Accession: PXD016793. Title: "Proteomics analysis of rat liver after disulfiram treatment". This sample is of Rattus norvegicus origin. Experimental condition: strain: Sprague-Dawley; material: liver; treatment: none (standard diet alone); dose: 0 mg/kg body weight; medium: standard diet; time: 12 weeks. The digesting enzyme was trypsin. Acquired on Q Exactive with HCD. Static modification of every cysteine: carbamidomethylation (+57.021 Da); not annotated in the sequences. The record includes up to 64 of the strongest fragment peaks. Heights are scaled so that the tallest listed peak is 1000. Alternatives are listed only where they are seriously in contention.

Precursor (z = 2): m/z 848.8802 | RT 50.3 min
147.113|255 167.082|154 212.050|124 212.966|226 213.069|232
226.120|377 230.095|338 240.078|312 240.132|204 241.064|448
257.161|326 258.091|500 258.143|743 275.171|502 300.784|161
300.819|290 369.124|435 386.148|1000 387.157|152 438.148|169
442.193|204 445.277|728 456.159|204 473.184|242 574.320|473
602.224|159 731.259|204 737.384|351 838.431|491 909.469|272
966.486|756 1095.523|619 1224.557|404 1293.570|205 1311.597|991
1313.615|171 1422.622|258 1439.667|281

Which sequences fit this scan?
CPQSEEGATYEGIQK
Posterior probability: 99%
Close rivals: n/a

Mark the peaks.
b3 386.148; y12 1311.597; y9 966.486; y2-NH3 258.143; y4 445.277; y10 1095.523; y2 275.171; b2 258.091; y7 838.431; y5 574.320; b3-NH3 369.124; y11 1224.557; int PQ 226.120; y6 737.384; a2 230.095; y2-H2O 257.161; b2-H2O 240.078; y13 1439.667; y8 909.469; y13-NH3 1422.622; y1 147.113; b4 473.184; int PQSE 442.193; b6 731.259; b4-NH3 456.159; b5 602.224

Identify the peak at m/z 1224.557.
m/z 1224.557: y11, the last 11 residues (EEGATYEGIQK), charge 1+.

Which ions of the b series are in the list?
b2, b3, b4, b5 and b6.